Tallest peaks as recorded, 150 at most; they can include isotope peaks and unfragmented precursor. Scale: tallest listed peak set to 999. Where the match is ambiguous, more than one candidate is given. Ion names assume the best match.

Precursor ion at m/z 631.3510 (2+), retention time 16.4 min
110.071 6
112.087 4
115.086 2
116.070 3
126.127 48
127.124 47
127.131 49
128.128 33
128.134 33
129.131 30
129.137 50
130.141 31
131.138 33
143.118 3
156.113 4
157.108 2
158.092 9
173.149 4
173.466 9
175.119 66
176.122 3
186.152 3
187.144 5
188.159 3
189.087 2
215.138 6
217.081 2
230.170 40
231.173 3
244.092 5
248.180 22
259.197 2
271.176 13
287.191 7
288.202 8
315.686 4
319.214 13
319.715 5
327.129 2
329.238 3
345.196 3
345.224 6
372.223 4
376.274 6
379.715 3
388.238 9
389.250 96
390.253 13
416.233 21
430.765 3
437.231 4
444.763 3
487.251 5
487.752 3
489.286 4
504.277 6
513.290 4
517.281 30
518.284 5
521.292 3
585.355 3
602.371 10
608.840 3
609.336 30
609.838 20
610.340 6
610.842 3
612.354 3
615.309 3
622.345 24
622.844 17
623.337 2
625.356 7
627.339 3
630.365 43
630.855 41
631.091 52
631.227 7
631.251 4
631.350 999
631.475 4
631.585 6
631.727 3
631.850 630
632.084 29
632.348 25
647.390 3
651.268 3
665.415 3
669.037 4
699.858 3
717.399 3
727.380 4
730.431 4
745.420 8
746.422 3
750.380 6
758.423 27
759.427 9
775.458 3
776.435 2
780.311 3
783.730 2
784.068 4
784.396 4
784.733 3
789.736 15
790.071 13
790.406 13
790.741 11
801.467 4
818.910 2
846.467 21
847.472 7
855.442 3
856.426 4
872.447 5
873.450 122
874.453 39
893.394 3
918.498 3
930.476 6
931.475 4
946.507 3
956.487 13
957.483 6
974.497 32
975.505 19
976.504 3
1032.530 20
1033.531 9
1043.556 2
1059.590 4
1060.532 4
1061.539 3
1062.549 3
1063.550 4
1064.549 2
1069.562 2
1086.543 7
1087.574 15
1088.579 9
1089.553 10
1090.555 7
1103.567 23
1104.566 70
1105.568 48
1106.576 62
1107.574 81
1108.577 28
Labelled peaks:
R-NH3 immonium: 112.087
tag reporter: 126.127
tag reporter: 127.124
tag reporter: 127.131
tag reporter: 128.128
tag reporter: 128.134
tag reporter: 129.131
tag reporter: 129.137
tag reporter: 130.141
tag reporter: 131.138
y1-H2O: 157.108
y1-NH3: 158.092
y1: 175.119
y1 M+1: 176.122
internal-TL-CO: 187.144
internal-DT-CO: 189.087
internal-TL: 215.138
internal-DT: 217.081
cleaved tag: 230.170
cleaved tag M+1: 231.173
internal-QD: 244.092
a1: 259.197
y2-NH3: 271.176
b1: 287.191
y2: 288.202
y3-NH3: 372.223
a2: 388.238
y3: 389.250
y3 M+1: 390.253
b2: 416.233
y4-NH3: 487.251
a3: 489.286
y4: 504.277
b3: 517.281
b3 M+1: 518.284
b4-H2O: 612.354
y5-NH3: 615.309
precursor-H2O^2: 622.345
precursor-H2O^2 M+1: 622.844
precursor^2: 631.350
a5: 730.431
y6: 745.420
y6 M+1: 746.422
b5: 758.423
b5 M+1: 759.427
y7: 846.467
y7 M+1: 847.472
b6-H2O: 855.442
b6-NH3: 856.426
b6: 873.450
b6 M+1: 874.453
a7: 946.507
b7-H2O: 956.487
b7-H2O M+1: 957.483
b7: 974.497
b7 M+1: 975.505
b7 M+2: 976.504
a8: 1059.590
b8-H2O: 1069.562
b8: 1087.574
b8 M+1: 1088.579
Peptide: [+229.1629]-GETLQDTLR
Estimated probability: 99%
Molecular formula: C50[13C]4H93N14[15N]O19 | Bond coverage: 7 of 8 | From protein: Pyrimidine-specific carbamoyl phosphate synthase-aspartate carbamoyl transferase (CTHT_0032600, G0S583) | Residues: 2033-2041 | Protein's organism: Chaetomium thermophilum | Precursor neutral mass: 1260.687 Da | Residues whose order the peaks leave open: L4-Q5

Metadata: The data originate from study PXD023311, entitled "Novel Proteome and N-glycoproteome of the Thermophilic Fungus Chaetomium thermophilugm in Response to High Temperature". Source organism: Thermochaetoides thermophila. Experimental condition: strain: CGMCC 3.17990; material: mycelium; medium: CCM medium; time: 3 days growth; temperature: 30, 50 and 55 °C mixed in one TMT set; fraction: 9. Cleavage enzyme: trypsin. Data were collected with HCD fragmentation on Q Exactive Plus.